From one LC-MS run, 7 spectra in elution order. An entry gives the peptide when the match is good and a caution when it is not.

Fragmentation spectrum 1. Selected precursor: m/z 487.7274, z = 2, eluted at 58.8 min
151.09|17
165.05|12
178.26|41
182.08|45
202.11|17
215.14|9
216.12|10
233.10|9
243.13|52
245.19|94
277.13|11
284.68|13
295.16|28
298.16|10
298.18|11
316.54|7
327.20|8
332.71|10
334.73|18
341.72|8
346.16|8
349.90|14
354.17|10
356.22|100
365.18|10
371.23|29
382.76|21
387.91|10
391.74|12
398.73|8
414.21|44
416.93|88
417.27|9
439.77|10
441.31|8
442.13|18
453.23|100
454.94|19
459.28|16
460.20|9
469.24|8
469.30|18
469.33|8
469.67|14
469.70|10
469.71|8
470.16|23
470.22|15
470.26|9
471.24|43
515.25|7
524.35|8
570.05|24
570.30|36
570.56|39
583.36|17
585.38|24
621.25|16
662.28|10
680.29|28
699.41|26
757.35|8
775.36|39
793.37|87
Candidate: GLSSDGYLY
Conf.: 60%
Also possible: KDSEGYIY (prob. 30%)
More than one peptide fits the precursor and some of the fragments.
Assigned peaks, assuming the first:
151.09|17 (none)
165.05|12 (none)
178.26|41 (none)
182.08|45 (y1)
202.11|17 (none)
215.14|9 (none)
216.12|10 (none)
233.10|9 (none)
243.13|52 (none)
245.19|94 (none)
277.13|11 (none)
284.68|13 (none)
295.16|28 (y2)
298.16|10 (none)
298.18|11 (none)
316.54|7 (none)
327.20|8 (none)
332.71|10 (none)
334.73|18 (none)
341.72|8 (none)
346.16|8 (none)
349.90|14 (none)
354.17|10 (none)
356.22|100 (none)
365.18|10 (none)
371.23|29 (none)
382.76|21 (none)
387.91|10 (none)
391.74|12 (none)
398.73|8 (none)
414.21|44 (none)
416.93|88 (none)
417.27|9 (none)
439.77|10 (none)
441.31|8 (none)
442.13|18 (none)
453.23|100 (none)
454.94|19 (none)
459.28|16 (none)
460.20|9 (b5)
469.24|8 (none)
469.30|18 (none)
469.33|8 (none)
469.67|14 (none)
469.70|10 (none)
469.71|8 (none)
470.16|23 (none)
470.22|15 (none)
470.26|9 (none)
471.24|43 (none)
515.25|7 (y4)
524.35|8 (none)
570.05|24 (none)
570.30|36 (none)
570.56|39 (none)
583.36|17 (none)
585.38|24 (none)
621.25|16 (none)
662.28|10 (b7-H2O)
680.29|28 (b7)
699.41|26 (none)
757.35|8 (none)
775.36|39 (b8-H2O)
793.37|87 (b8)

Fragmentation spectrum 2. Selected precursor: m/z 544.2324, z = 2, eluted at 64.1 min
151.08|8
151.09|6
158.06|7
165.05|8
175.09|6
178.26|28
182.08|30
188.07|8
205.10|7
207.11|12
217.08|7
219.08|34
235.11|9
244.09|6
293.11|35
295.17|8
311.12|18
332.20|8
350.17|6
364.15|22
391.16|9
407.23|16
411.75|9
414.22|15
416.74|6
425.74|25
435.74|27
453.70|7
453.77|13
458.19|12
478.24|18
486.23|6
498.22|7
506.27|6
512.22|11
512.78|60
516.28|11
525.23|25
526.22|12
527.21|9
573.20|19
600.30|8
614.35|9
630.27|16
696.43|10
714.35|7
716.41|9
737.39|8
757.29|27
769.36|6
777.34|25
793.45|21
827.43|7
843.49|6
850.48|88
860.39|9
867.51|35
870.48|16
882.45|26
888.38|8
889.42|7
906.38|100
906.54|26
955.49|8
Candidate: QEDGISFEY
Conf.: 90%
Assigned peaks:
151.08|8 (none)
151.09|6 (none)
158.06|7 (none)
165.05|8 (none)
175.09|6 (none)
178.26|28 (none)
182.08|30 (y1)
188.07|8 (none)
205.10|7 (none)
207.11|12 (none)
217.08|7 (none)
219.08|34 (none)
235.11|9 (none)
244.09|6 (none)
293.11|35 (y2-H2O)
295.17|8 (none)
311.12|18 (y2)
332.20|8 (none)
350.17|6 (none)
364.15|22 (internal SFE)
391.16|9 (none)
407.23|16 (none)
411.75|9 (none)
414.22|15 (none)
416.74|6 (none)
425.74|25 (none)
435.74|27 (none)
453.70|7 (none)
453.77|13 (none)
458.19|12 (y3)
478.24|18 (none)
486.23|6 (none)
498.22|7 (none)
506.27|6 (none)
512.22|11 (none)
512.78|60 (none)
516.28|11 (none)
525.23|25 (b5-H2O)
526.22|12 (b5-NH3)
527.21|9 (y4-H2O)
573.20|19 (none)
600.30|8 (none)
614.35|9 (none)
630.27|16 (b6)
696.43|10 (none)
714.35|7 (none)
716.41|9 (none)
737.39|8 (none)
757.29|27 (none)
769.36|6 (none)
777.34|25 (b7)
793.45|21 (none)
827.43|7 (none)
843.49|6 (none)
850.48|88 (none)
860.39|9 (none)
867.51|35 (none)
870.48|16 (none)
882.45|26 (none)
888.38|8 (b8-H2O)
889.42|7 (none)
906.38|100 (b8)
906.54|26 (none)
955.49|8 (none)

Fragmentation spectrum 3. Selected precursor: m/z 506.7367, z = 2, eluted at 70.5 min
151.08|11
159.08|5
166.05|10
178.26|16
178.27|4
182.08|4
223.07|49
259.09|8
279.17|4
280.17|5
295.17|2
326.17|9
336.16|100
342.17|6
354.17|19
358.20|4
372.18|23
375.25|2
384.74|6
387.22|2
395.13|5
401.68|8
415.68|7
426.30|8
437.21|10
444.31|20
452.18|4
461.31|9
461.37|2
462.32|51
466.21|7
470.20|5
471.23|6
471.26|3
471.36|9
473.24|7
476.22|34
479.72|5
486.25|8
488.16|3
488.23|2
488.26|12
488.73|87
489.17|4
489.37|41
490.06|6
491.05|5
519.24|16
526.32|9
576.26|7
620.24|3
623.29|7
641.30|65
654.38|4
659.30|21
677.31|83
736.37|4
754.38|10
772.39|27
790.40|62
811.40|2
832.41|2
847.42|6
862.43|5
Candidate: EEIFGTIGM[+15.9949]
Conf.: 99%
Assigned peaks:
151.08|11 (none)
159.08|5 (y2-CH4SO)
166.05|10 (y1)
178.26|16 (none)
178.27|4 (none)
182.08|4 (none)
223.07|49 (y2)
259.09|8 (b2)
279.17|4 (none)
280.17|5 (none)
295.17|2 (none)
326.17|9 (none)
336.16|100 (y3)
342.17|6 (none)
354.17|19 (b3-H2O)
358.20|4 (none)
372.18|23 (b3)
375.25|2 (none)
384.74|6 (none)
387.22|2 (none)
395.13|5 (none)
401.68|8 (none)
415.68|7 (none)
426.30|8 (none)
437.21|10 (y4)
444.31|20 (none)
452.18|4 (none)
461.31|9 (none)
461.37|2 (none)
462.32|51 (none)
466.21|7 (none)
470.20|5 (none)
471.23|6 (none)
471.26|3 (none)
471.36|9 (none)
473.24|7 (none)
476.22|34 (y5-H2O)
479.72|5 (none)
486.25|8 (none)
488.16|3 (none)
488.23|2 (none)
488.26|12 (none)
488.73|87 (none)
489.17|4 (none)
489.37|41 (none)
490.06|6 (none)
491.05|5 (none)
519.24|16 (b4)
526.32|9 (none)
576.26|7 (b5)
620.24|3 (none)
623.29|7 (y6-H2O)
641.30|65 (y6)
654.38|4 (none)
659.30|21 (b6-H2O)
677.31|83 (b6)
736.37|4 (y7-H2O)
754.38|10 (y7)
772.39|27 (b7-H2O)
790.40|62 (b7)
811.40|2 (none)
832.41|2 (none)
847.42|6 (b8)
862.43|5 (none)

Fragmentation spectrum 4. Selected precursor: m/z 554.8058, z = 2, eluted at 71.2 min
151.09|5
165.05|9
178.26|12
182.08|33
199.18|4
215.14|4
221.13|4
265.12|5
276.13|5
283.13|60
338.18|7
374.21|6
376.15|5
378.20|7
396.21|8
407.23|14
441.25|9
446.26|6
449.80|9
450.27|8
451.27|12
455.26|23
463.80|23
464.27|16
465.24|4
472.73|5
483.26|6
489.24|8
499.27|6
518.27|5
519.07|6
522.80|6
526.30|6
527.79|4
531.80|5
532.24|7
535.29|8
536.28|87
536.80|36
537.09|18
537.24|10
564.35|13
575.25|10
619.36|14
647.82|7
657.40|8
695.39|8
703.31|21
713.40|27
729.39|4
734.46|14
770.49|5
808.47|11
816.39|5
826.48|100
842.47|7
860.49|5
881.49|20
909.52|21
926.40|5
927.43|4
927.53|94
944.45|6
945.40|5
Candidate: FTLHTLLTY
Conf.: 99%
Assigned peaks:
151.09|5 (none)
165.05|9 (none)
178.26|12 (none)
182.08|33 (y1)
199.18|4 (none)
215.14|4 (internal TL)
221.13|4 (a2)
265.12|5 (y2-H2O)
276.13|5 (none)
283.13|60 (y2)
338.18|7 (none)
374.21|6 (none)
376.15|5 (none)
378.20|7 (y3-H2O)
396.21|8 (y3)
407.23|14 (none)
441.25|9 (none)
446.26|6 (none)
449.80|9 (none)
450.27|8 (none)
451.27|12 (none)
455.26|23 (b8-H2O^2+)
463.80|23 (none)
464.27|16 (b8^2+)
465.24|4 (none)
472.73|5 (none)
483.26|6 (none)
489.24|8 (none)
499.27|6 (b4)
518.27|5 (none)
519.07|6 (none)
522.80|6 (none)
526.30|6 (none)
527.79|4 (none)
531.80|5 (none)
532.24|7 (none)
535.29|8 (none)
536.28|87 (none)
536.80|36 (none)
537.09|18 (none)
537.24|10 (none)
564.35|13 (none)
575.25|10 (none)
619.36|14 (none)
647.82|7 (none)
657.40|8 (none)
695.39|8 (b6-H2O)
703.31|21 (none)
713.40|27 (b6)
729.39|4 (y6-H2O)
734.46|14 (none)
770.49|5 (none)
808.47|11 (b7-H2O)
816.39|5 (none)
826.48|100 (b7)
842.47|7 (y7-H2O)
860.49|5 (y7)
881.49|20 (none)
909.52|21 (b8-H2O)
926.40|5 (none)
927.43|4 (none)
927.53|94 (b8)
944.45|6 (none)
945.40|5 (none)
Likely interfering peptide: LIM[+15.9949]GLILRY, 2+, precursor 554.33. Ions: 338.18: y2, 374.21: b3, 451.27: y3, 564.35: y4, 657.40: b6, 734.46: y6, 770.49: b7, 881.49: y7

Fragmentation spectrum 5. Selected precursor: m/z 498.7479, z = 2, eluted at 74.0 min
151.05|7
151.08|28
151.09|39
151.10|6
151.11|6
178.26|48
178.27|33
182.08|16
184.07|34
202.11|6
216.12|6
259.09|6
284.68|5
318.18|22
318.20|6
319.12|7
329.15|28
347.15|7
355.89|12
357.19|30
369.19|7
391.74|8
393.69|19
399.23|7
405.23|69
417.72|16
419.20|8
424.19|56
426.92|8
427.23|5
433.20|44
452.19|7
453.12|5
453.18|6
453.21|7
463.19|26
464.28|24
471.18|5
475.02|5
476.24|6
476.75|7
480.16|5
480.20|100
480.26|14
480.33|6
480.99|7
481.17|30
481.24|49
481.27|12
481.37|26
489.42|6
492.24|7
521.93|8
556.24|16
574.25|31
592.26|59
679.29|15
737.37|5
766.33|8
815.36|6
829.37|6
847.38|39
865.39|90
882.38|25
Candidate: EEFSVSSVL
Conf.: 99%
Assigned peaks:
151.05|7 (none)
151.08|28 (none)
151.09|39 (none)
151.10|6 (none)
151.11|6 (none)
178.26|48 (none)
178.27|33 (none)
182.08|16 (none)
184.07|34 (none)
202.11|6 (none)
216.12|6 (none)
259.09|6 (b2)
284.68|5 (none)
318.18|22 (none)
318.20|6 (y3)
319.12|7 (none)
329.15|28 (none)
347.15|7 (none)
355.89|12 (none)
357.19|30 (none)
369.19|7 (none)
391.74|8 (none)
393.69|19 (none)
399.23|7 (none)
405.23|69 (y4)
417.72|16 (none)
419.20|8 (none)
424.19|56 (none)
426.92|8 (none)
427.23|5 (none)
433.20|44 (none)
452.19|7 (none)
453.12|5 (none)
453.18|6 (none)
453.21|7 (none)
463.19|26 (none)
464.28|24 (none)
471.18|5 (none)
475.02|5 (none)
476.24|6 (none)
476.75|7 (none)
480.16|5 (none)
480.20|100 (none)
480.26|14 (none)
480.33|6 (none)
480.99|7 (none)
481.17|30 (none)
481.24|49 (none)
481.27|12 (none)
481.37|26 (none)
489.42|6 (none)
492.24|7 (none)
521.93|8 (none)
556.24|16 (none)
574.25|31 (b5-H2O)
592.26|59 (b5)
679.29|15 (b6)
737.37|5 (none)
766.33|8 (b7)
815.36|6 (none)
829.37|6 (none)
847.38|39 (b8-H2O)
865.39|90 (b8)
882.38|25 (none)

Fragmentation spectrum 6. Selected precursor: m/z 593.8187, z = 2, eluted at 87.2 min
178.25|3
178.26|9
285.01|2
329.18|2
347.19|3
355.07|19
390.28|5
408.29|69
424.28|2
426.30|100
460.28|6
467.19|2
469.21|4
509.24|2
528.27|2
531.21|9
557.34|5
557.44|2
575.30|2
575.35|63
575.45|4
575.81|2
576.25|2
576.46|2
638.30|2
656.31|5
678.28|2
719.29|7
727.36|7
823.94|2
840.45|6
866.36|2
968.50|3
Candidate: LDLQEQLQSL
Conf.: 80%
Also possible: EELQNLIQSL (prob. 5%)
More than one peptide fits the precursor and some of the fragments.
Assigned peaks, assuming the first:
178.25|3 (none)
178.26|9 (none)
285.01|2 (none)
329.18|2 (y3-H2O)
347.19|3 (y3)
355.07|19 (none)
390.28|5 (none)
408.29|69 (none)
424.28|2 (none)
426.30|100 (none)
460.28|6 (y4)
467.19|2 (none)
469.21|4 (none)
509.24|2 (none)
528.27|2 (none)
531.21|9 (none)
557.34|5 (none)
557.44|2 (none)
575.30|2 (none)
575.35|63 (none)
575.45|4 (none)
575.81|2 (none)
576.25|2 (none)
576.46|2 (none)
638.30|2 (none)
656.31|5 (none)
678.28|2 (none)
719.29|7 (none)
727.36|7 (b6)
823.94|2 (none)
840.45|6 (b7)
866.36|2 (none)
968.50|3 (b8)

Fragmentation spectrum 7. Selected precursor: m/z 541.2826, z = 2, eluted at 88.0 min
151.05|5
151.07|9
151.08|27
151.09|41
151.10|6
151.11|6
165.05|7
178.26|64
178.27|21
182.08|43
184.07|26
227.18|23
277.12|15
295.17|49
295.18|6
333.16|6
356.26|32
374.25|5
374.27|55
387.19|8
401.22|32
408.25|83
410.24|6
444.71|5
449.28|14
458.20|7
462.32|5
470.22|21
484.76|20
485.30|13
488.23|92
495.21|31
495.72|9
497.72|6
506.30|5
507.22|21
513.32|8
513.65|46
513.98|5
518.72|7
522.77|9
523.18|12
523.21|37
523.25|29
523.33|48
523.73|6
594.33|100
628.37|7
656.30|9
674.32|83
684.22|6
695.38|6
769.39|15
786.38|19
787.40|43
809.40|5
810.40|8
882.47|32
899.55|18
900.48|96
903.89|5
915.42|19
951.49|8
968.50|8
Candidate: GTIDTWLLY
Conf.: 99%
Assigned peaks:
151.05|5 (none)
151.07|9 (none)
151.08|27 (none)
151.09|41 (none)
151.10|6 (none)
151.11|6 (none)
165.05|7 (none)
178.26|64 (none)
178.27|21 (none)
182.08|43 (y1)
184.07|26 (none)
227.18|23 (internal LL)
277.12|15 (none)
295.17|49 (y2)
295.18|6 (none)
333.16|6 (none)
356.26|32 (none)
374.25|5 (none)
374.27|55 (none)
387.19|8 (b4)
401.22|32 (internal TWL)
408.25|83 (y3)
410.24|6 (none)
444.71|5 (none)
449.28|14 (none)
458.20|7 (none)
462.32|5 (none)
470.22|21 (b5-H2O)
484.76|20 (none)
485.30|13 (none)
488.23|92 (b5)
495.21|31 (none)
495.72|9 (none)
497.72|6 (none)
506.30|5 (none)
507.22|21 (none)
513.32|8 (none)
513.65|46 (none)
513.98|5 (none)
518.72|7 (none)
522.77|9 (none)
523.18|12 (none)
523.21|37 (none)
523.25|29 (none)
523.33|48 (none)
523.73|6 (none)
594.33|100 (y4)
628.37|7 (none)
656.30|9 (b6-H2O)
674.32|83 (b6)
684.22|6 (none)
695.38|6 (y5)
769.39|15 (b7-H2O)
786.38|19 (none)
787.40|43 (b7)
809.40|5 (none)
810.40|8 (y6)
882.47|32 (b8-H2O)
899.55|18 (none)
900.48|96 (b8)
903.89|5 (none)
915.42|19 (none)
951.49|8 (none)
968.50|8 (none)

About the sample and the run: The sample was obtained from Homo sapiens. Recorded for this sample: material: brain tumor tissue; clinical group: medulloblastoma; extract: HLA class I immunoprecipitation (W6/32). Was there a digestion step? No, the peptides were measured without protease treatment. The peptide ions were fragmented by CID; the mass spectrometer was Orbitrap Fusion Lumos.